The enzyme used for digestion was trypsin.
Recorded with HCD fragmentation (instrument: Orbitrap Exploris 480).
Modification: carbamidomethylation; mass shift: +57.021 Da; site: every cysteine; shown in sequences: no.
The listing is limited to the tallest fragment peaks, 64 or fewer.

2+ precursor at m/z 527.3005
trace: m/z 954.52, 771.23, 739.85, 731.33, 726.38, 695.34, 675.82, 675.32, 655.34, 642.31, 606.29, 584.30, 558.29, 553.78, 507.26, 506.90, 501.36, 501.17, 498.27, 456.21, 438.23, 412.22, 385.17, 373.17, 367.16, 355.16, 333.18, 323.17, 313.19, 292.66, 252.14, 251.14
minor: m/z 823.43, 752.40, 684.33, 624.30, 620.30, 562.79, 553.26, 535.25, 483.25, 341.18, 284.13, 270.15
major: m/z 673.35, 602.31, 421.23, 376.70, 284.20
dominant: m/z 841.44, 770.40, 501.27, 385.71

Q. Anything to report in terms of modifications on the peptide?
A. No, none to report.

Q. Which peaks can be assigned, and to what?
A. [(333.18, "y3 +DAK"), (501.27, "y5 +PA"), (251.14, "y5(2+)"), (602.31, "y6 +T"), (673.35, "y7 +A"), (770.40, "y8 +P"), (385.71, "y8(2+)"), (841.44, "y9 +A"), (421.23, "y9(2+)"), (954.52, "y10 +I"), (284.20, "b3 +VIA"), (483.25, "y5-H2O"), (584.30, "y6-H2O"), (292.66, "y6-H2O(2+)"), (655.34, "y7-H2O"), (752.40, "y8-H2O"), (376.70, "y8-H2O(2+)"), (823.43, "y9-H2O"), (412.22, "y9-H2O(2+)"), (252.14, "internal PAT-H2O"), (270.15, "internal PAT"), (284.13, "internal PAD"), (341.18, "internal APAT"), (355.16, "internal PADA"), (385.17, "internal TPAD"), (438.23, "internal PATPA"), (553.26, "internal PATPAD")]

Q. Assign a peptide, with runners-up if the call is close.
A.
1. VIAPATPADAK (firm)

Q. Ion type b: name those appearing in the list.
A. b3.